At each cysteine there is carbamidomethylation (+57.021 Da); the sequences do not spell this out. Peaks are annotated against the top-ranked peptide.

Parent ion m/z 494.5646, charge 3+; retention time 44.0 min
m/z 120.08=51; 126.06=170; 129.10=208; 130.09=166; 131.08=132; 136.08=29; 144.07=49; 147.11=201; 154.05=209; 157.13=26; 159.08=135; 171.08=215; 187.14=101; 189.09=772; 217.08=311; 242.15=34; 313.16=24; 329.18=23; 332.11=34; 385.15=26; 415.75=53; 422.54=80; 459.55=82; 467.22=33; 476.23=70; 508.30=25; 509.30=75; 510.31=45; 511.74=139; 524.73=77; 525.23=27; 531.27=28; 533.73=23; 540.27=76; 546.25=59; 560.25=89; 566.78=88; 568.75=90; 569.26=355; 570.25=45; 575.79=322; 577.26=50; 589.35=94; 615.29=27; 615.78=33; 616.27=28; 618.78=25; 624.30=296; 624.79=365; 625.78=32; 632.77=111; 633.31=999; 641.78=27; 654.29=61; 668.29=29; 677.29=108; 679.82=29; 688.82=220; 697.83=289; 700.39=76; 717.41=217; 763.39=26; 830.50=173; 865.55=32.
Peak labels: none made
Suggested sequence: not identified

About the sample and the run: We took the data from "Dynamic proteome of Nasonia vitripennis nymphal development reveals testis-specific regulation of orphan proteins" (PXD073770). The sample derives from Nasonia vitripennis. Enzyme: trypsin. The data come from Q Exactive HF.